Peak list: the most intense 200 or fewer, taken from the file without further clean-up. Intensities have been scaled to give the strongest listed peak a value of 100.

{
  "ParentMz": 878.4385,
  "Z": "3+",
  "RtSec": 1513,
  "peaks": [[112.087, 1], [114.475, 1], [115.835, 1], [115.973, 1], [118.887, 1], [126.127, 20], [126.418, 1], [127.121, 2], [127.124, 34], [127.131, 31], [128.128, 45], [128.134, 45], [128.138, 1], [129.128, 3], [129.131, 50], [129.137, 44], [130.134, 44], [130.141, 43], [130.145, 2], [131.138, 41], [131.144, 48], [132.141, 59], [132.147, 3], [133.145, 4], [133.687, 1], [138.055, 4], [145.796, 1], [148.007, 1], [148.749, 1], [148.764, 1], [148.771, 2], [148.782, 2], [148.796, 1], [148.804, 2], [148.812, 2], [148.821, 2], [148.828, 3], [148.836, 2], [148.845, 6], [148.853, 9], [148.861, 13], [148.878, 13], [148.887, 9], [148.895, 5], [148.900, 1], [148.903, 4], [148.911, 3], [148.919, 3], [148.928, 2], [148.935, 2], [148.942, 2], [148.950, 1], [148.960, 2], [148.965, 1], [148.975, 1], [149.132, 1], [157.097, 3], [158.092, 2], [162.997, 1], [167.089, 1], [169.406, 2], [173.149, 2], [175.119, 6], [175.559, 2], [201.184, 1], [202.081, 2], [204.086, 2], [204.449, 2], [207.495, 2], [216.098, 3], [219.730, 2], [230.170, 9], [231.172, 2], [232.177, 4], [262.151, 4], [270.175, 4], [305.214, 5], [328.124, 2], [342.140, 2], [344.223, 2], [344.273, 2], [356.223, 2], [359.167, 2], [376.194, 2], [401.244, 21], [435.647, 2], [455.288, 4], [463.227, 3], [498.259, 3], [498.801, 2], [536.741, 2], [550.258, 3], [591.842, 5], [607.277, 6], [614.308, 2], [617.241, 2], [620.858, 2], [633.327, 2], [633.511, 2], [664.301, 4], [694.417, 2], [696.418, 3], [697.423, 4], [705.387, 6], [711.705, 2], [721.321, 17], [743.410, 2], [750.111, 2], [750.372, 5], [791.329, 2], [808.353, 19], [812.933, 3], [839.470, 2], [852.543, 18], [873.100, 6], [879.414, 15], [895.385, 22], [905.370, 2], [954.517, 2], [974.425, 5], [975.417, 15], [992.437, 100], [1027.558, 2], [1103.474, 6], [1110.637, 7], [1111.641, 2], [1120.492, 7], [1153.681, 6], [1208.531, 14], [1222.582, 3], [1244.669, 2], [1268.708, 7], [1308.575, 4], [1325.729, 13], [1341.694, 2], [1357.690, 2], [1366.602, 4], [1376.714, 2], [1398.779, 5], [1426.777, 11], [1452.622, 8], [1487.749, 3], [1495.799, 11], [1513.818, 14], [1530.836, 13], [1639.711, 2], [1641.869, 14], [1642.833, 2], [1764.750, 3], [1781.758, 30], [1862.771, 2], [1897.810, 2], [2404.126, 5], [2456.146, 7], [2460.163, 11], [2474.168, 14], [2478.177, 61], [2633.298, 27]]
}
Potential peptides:
1. [TMTpro]-K[TMTpro]DGSGGASGTSQPSSGGGSSNSR	0.99
Explained intensity: 69%; Bonds covered: 20 of 22; Organism: Mus musculus; Precursor neutral mass: 2632.294 Da; Stretches of unproven order: K1-D2
Labelled peaks:
175.119	y1
262.151	y2
376.194	y3
463.227	y4
550.258	y5
607.277	y6
664.301	y7
721.321	y8
808.353	y9
895.385	y10
992.437	y11
1120.492	y12
1308.575	y14
1452.622	y16
1781.758	y21
852.543	b2
455.288	b3 2+
498.801	b4 2+
1110.637	b6
1268.708	b8
1325.729	b9
1426.777	b10
1513.818	b11
1641.869	b12
158.092	y1-NH3
359.167	y3-NH3
791.329	y9-NH3
974.425	y11-H2O
975.417	y11-NH3
1103.474	y12-NH3
1764.750	y21-NH3
1495.799	b11-H2O
1398.779	a10
2633.298	prec
202.081	int. SN
216.098	int. SQ
112.087	R-NH3 immonium
305.214	tag ion
126.127	tag reporter
127.121	tag reporter
127.124	tag reporter
127.131	tag reporter
128.128	tag reporter
128.134	tag reporter
128.138	tag reporter
129.128	tag reporter
129.131	tag reporter
129.137	tag reporter
130.134	tag reporter
130.141	tag reporter
130.145	tag reporter
131.138	tag reporter
131.144	tag reporter
132.141	tag reporter
132.147	tag reporter
133.145	tag reporter
1111.641	b6 13C

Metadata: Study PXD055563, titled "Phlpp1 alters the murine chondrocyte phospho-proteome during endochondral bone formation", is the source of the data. Taxonomy: Mus musculus. The sample: material: chondrocytes; extract: total protein (unenriched); fraction: 04. The digesting enzyme was trypsin. The experiment used Orbitrap Fusion Lumos as its mass spectrometer.